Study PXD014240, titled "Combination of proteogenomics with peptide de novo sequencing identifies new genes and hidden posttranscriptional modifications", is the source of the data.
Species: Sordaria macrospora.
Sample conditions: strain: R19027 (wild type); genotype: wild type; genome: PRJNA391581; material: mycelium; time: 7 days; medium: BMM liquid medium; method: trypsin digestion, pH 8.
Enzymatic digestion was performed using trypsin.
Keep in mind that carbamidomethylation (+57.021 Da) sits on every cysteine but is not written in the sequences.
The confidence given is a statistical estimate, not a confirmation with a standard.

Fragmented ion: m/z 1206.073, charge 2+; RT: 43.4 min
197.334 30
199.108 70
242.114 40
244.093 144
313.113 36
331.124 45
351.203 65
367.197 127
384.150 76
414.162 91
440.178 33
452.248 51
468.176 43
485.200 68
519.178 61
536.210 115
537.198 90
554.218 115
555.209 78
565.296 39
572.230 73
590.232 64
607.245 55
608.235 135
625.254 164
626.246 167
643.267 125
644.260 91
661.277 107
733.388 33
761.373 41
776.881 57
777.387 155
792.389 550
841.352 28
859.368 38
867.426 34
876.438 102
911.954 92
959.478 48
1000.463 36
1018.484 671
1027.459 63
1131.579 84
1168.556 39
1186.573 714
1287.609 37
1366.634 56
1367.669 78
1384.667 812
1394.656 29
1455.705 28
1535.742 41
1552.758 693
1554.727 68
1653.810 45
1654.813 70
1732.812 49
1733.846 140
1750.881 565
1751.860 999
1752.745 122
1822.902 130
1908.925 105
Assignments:
ion	m/z
y3 +GFK	351.203
y4 +T	452.248
y7 +PEN	792.389
y9 +PE	1018.484
y11 +PA	1186.573
y12 +T	1287.609
y13 +P	1384.667
y14 +A	1455.705
y15 +P	1552.758
y15^2+	776.881
y16 +T	1653.810
y17 +P	1750.881
y19 +SA	1908.925
b2 +NE	244.093
b3 +S	331.124
b6 +TAS	590.232
b7 +A	661.277
b9 +PT	859.368
b11 +PA	1027.459
y9-H2O	1000.463
y11-H2O	1168.556
y13-NH3	1367.669
y15-NH3	1535.742
y17-NH3	1733.846
y17-NH3^2+	867.426
b3-H2O	313.113
b4-H2O	414.162
b5-H2O	485.200
b6-H2O	572.230
b7-H2O	643.267
b7-NH3	644.260
b9-H2O	841.352
PT internal	199.108
APTP internal	367.197
PTPAPT internal	565.296
y16 isotope	1654.813
Interpretation: NESTASAPTPAPTPAPEPENTGFK (confidence 99%)
Mods: none
Theoretical neutral mass: 2410.1288 Da
Explained intensity: 65%
Bonds covered: 15 of 23
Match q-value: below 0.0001
Source protein: Acetyltransferase component of pyruvate dehydrogenase complex (SMACR_09047, A0A8S8ZK53)
Location: 142-165
Organism: Sordaria macrospora
Neutral mass: 2410.131 Da